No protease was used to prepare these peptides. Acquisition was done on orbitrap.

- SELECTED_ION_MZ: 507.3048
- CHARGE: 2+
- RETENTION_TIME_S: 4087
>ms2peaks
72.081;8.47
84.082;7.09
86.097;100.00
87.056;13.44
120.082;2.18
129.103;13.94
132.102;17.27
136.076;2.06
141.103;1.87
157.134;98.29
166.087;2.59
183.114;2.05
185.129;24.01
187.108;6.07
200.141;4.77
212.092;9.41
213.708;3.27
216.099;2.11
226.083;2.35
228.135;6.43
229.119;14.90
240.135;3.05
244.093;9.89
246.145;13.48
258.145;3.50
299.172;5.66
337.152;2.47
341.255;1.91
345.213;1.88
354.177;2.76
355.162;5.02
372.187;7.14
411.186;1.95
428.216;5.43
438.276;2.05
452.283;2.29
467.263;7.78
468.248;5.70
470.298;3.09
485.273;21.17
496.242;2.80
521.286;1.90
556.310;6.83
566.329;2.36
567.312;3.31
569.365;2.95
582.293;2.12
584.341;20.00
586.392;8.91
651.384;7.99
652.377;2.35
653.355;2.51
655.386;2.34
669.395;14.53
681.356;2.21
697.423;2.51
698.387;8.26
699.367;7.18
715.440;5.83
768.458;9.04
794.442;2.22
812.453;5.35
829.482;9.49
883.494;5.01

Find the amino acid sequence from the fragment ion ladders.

The precursor ion (m/z 507.3048, charge 2+) has a neutral mass of 1012.595 Da.

y series | from C-terminus | start H2O + H+ (19.018):
y1 132.102: +113.084 = L/I
y2 246.145: +114.043 = N
y3 345.213: +99.068 = V
y5 586.392: +241.179 = a gap that fits K + L/I (order open)
y6 715.440: +129.048 = E
y7 829.482: +114.042 = N
The whole peptide (MH+) lies 184.12 above the last y ion, matching a gap that fits A + L/I (order open)

Starting from a proton (1.007), the b series reads from the N-terminus:
b2 185.129: +184.122 = a gap that fits A + L/I (order open)
b3 299.172: +114.043 = N
b4 428.216: +129.044 = E
b5 556.310: +128.094 = K
b6 669.395: +113.085 = L/I
b7 768.458: +99.063 = V
Taking water and the last b ion from MH+ leaves 227.13 = a gap that fits A + R, or L/I + N, or Q + V (order open)

Reading, N- to C-terminus: [184.122]NEKLVNL (unresolved stretches are given as masses). L = Leu or Ile.

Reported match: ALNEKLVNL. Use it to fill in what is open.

- AL: calculated 184.121, observed 184.122
Its calculated mass is 1012.592 Da, and the precursor gives 1012.595.

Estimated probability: 99%
Marked peaks: 132.102 y1; 246.145 y2; 345.213 y3; 586.392 y5; 715.440 y6; 829.482 y7; 185.129 b2; 299.172 b3; 428.216 b4; 556.310 b5; 669.395 b6; 768.458 b7; 228.135 y2-H2O; 229.119 y2-NH3; 569.365 y5-NH3; 697.423 y6-H2O; 812.453 y7-NH3; 411.186 b4-NH3; 651.384 b6-H2O; 157.134 a2; 216.099 int. NE-CO; 226.083 int. NE-H2O; 240.135 int. EK-H2O; 244.093 int. NE; 258.145 int. EK; 341.255 int. KLV; 354.177 int. NEK-H2O; 372.187 int. NEK; 470.298 int. EKLV; 485.273 int. LNEK; 72.081 immonium V; 84.082 immonium K-NH3; 86.097 immonium L/I; 87.056 immonium N